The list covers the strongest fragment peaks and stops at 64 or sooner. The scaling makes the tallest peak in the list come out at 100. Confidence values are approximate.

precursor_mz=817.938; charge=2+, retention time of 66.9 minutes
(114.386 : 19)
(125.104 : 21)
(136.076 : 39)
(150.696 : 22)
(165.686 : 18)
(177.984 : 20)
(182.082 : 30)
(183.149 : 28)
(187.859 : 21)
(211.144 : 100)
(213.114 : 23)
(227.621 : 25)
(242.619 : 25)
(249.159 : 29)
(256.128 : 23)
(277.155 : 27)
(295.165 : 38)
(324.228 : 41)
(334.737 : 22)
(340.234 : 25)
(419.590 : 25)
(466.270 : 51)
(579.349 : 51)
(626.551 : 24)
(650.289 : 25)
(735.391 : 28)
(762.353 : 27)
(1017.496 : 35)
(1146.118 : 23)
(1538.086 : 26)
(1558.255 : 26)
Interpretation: IYENIEPGTPIILY, 90%
PTMs: none
Formula: C78H119N15O23
Calculated mass: 1633.8603 Da
Explained intensity: 42%
Cleavages seen: 5 of 13
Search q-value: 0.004
Species: Clostridioides difficile
Precursor neutral mass: 1633.861 Da
Matched peaks: 136.076 is imm. Y, 182.082 is y1+, 249.159 is a2+, 256.128 is internal PGT, 277.155 is b2+, 295.165 is y2+, 324.228 is internal PII, 466.270 is internal PGTPI, 579.349 is internal PGTPII, 762.353 is b6+, 1017.496 is b9+

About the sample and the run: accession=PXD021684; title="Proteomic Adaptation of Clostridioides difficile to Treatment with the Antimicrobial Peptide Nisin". Material from Clostridioides difficile 630 was analysed. Sample conditions: strain: 630Δerm; genotype: wild type; material: cells; medium: brain heart infusion; treatment: none (control, before nisin); time: 0 min; extract: membrane fraction; method: Q Exactive, top10 DDA. The proteins had been digested by trypsin. The data were collected using HCD fragmentation.